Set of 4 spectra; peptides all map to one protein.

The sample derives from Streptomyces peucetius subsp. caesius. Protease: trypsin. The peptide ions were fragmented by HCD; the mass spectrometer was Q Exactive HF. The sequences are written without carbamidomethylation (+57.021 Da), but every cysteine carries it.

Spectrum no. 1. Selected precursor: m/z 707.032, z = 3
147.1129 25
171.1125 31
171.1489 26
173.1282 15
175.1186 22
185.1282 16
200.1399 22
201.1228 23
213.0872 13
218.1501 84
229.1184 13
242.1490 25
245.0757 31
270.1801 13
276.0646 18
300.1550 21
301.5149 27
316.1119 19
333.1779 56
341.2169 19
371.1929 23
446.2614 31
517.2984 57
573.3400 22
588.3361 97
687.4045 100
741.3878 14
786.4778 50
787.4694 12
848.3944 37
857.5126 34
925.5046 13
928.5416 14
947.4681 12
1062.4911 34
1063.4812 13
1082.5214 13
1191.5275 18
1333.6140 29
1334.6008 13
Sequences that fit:
  KISLMCDVDEAAVVAAIDAK, probability 99%
Annotation: y1 (147.1129) | y2 (218.1501) | y3 (333.1779) | y4 (446.2614) | y5 (517.2984) | y6 (588.3361) | y7 (687.4045) | y8 (786.4778) | y9 (857.5126) | y10 (928.5416) | b5 (573.3400) | b7 (848.3944) | b8 (947.4681) | b9 (1062.4911) | b10 (1191.5275) | b12 (1333.6140) | y2-H2O (200.1399) | y2-NH3 (201.1228) | internal AV (171.1125) | internal AI (185.1282) | internal ID (229.1184) | internal AAV (242.1490) | internal DE (245.0757) | internal AVV (270.1801) | internal CD (276.0646) | internal AID (300.1550) | internal DEA (316.1119) | internal AAVV (341.2169) | internal EAAV (371.1929)

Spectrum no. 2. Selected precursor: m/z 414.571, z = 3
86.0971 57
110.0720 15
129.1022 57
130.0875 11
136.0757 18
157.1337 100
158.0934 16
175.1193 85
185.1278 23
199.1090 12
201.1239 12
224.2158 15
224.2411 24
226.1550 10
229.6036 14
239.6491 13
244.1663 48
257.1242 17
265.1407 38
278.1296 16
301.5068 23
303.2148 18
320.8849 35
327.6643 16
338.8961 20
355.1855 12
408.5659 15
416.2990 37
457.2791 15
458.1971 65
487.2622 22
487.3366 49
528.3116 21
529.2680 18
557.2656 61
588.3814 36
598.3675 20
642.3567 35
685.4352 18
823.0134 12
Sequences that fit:
  ADRDVPTAIKR, probability 99%
Annotation: y1 (175.1193) | y2 (303.2148) | y3 (416.2990) | y4 (487.3366) | y5 (588.3814) | y6 (685.4352) | b4 (458.1971) | b4++ (229.6036) | b5 (557.2656) | b6++ (327.6643) | y1-NH3 (158.0934) | p-H2O+++ (408.5659) | internal AI-CO (157.1337) | internal AI (185.1278) | internal PT (199.1090) | immonium L/I (86.0971)

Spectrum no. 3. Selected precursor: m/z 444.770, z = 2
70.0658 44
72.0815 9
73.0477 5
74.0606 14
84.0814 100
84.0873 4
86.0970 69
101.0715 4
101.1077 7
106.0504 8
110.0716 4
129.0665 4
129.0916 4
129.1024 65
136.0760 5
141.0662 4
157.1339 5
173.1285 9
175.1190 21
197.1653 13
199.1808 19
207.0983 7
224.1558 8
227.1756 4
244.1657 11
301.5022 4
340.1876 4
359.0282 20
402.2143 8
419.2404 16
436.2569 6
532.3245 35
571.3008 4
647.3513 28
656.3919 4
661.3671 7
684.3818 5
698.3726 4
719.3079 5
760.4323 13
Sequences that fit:
  KLDLPFR, probability 99%
Annotation: y1 (175.1190) | y3 (419.2404) | y4 (532.3245) | y5 (647.3513) | y6 (760.4323) | y3-NH3 (402.2143) | b3-NH3 (340.1876) | a1 (101.1077) | p-NH3++ (436.2569) | immonium P (70.0658) | immonium K-NH3 (84.0814) | immonium L/I (86.0970)

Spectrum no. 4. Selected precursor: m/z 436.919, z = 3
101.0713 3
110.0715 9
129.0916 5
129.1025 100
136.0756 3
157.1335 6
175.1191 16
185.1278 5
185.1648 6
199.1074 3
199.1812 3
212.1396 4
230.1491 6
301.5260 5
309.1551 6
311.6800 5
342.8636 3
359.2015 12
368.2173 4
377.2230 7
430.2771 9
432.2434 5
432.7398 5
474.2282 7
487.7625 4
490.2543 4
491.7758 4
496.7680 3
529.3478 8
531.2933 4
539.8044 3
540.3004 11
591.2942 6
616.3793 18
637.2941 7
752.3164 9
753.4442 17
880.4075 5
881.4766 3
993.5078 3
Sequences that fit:
  TKPTQHSVAALR, probability 99%
Annotation: y1 (175.1191) | y4 (430.2771) | y5 (529.3478) | y6 (616.3793) | y7 (753.4442) | y7++ (377.2230) | y9++ (491.7758) | y10++ (540.3004) | b2 (230.1491) | y7-H2O++ (368.2173) | y8-H2O++ (432.2434) | y8-NH3++ (432.7398) | y10-H2O++ (531.2933) | b2-H2O (212.1396) | immonium Q (101.0713) | immonium H (110.0715)
Likely interfering peptide: KTSLKDYDSPR, charge 3, m/z 437.23; its peaks: y3 (359.2015) | y4 (474.2282) | y5 (637.2941) | y8 (993.5078)

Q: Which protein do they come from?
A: CTP synthase (pyrG, A0ABY6I309).

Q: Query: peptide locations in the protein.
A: TKPTQHSVAALR (189-200), ADRDVPTAIKR (213-223), KISLMCDVDEAAVVAAIDAK (224-243), KLDLPFR (264-270).

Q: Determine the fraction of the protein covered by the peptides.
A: 50/544 residues (9%).